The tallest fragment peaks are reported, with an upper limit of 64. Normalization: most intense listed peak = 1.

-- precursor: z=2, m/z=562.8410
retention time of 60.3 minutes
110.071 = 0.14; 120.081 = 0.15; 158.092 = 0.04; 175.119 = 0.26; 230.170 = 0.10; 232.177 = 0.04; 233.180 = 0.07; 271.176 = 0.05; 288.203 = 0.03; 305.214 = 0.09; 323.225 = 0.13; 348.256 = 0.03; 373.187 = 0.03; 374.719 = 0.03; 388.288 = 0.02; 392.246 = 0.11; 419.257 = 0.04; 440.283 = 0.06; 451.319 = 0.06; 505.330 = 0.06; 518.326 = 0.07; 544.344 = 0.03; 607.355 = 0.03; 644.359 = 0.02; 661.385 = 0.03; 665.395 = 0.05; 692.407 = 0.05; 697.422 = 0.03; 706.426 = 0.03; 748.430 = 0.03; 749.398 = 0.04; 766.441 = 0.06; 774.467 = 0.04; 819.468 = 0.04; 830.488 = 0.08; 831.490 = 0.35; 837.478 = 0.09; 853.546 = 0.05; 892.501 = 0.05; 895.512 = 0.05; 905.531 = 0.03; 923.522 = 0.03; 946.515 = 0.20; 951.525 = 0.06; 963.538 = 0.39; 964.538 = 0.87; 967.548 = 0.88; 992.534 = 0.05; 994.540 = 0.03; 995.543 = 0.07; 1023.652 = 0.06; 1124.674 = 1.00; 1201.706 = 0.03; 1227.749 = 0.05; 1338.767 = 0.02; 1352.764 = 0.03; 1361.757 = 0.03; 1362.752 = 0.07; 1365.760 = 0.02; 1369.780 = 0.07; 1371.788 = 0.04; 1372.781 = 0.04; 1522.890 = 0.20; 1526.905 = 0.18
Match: [TMTpro]-NVFTALR (strong, 90%)
Formula: C45[13C]7H86N12[15N]2O13 | Precursor error: +0.0 ppm | Matched intensity: 29% | Cleavages seen: 6 of 6 | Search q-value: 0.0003 | Protein: Dedicator of cytokinesis protein 9 (Dock9, Q63603) | Protein positions: 32-38 | Organism: Rattus norvegicus | Order not fixed by the main ion series: none
Annotated peaks: 120.081 = immonium F | 158.092 = y1-NH3 | 175.119 = y1 | 271.176 = y2-NH3 | 288.203 = y2 | 305.214 = cleaved tag | 419.257 = b1 | 518.326 = b2 | 607.355 = y5 | 665.395 = b3 | 706.426 = y6 | 748.430 = b4-H2O | 766.441 = b4 | 819.468 = b5-H2O | 837.478 = b5 | 1124.674 = parent

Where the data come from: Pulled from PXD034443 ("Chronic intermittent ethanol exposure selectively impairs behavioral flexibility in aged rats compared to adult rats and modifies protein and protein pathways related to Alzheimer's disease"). Origin (species): Rattus norvegicus. The peptides result from digestion with trypsin. Acquisition was done on Q Exactive HF.